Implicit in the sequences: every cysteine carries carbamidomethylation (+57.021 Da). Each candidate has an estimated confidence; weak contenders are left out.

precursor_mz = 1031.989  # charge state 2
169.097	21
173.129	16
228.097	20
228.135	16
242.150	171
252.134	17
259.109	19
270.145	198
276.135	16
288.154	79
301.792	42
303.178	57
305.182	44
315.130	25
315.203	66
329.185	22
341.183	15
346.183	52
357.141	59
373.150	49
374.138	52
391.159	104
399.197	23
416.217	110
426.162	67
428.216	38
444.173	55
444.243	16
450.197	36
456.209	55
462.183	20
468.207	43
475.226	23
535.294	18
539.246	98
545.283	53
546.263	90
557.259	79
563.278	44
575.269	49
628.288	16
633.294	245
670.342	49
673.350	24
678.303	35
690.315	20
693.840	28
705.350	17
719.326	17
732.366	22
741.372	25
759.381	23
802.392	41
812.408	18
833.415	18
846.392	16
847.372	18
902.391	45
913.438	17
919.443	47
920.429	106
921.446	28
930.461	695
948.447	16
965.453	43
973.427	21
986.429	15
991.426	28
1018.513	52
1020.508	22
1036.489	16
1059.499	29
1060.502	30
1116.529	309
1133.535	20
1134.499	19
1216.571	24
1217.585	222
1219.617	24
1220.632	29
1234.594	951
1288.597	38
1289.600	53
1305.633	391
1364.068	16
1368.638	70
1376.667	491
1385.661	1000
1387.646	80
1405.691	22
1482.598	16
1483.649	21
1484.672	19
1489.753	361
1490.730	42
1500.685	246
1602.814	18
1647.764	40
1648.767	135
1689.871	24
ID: SSIQFDPATGEPTVSAENGR (99%)
Modifications: none
Molecular formula: C86H135N25O34
Theoretical neutral mass: 2061.9603 Da
Organism: Sordaria macrospora
Neutral mass: 2061.963 Da
Cleavage: one end was not made by the enzyme
Residues the ladder does not order: S1-I3, N18-R20
Peak identities: 346.183 y3 +NGR; 475.226 y4 +E; 546.263 y5 +A; 633.294 y6 +S; 732.366 y7 +V; 833.415 y8 +T; 930.461 y9 +P; 1059.499 y10 +E; 1116.529 y11 +G; 1217.585 y12 +T; 1288.597 y13 +A; 1385.661 y14 +P; 1500.685 y15 +D; 1647.764 y16 +F; 288.154 b3 +SSI; 416.217 b4 +Q; 563.278 b5 +F; 678.303 b6 +D; 846.392 b8 +PA; 913.438 y9-NH3; 1368.638 y14-NH3; 1483.649 y15-NH3; 270.145 b3-H2O; 169.097 int PA; 242.150 int IQ; 276.135 int QF; 315.130 int AEN; 391.159 int QFD; 456.209 int PATGE; 1060.502 y10+i; 1289.600 y13+i

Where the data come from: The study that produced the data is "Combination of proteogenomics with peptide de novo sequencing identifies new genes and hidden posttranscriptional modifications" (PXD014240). The sample analysed here came from Sordaria macrospora. enzyme=trypsin.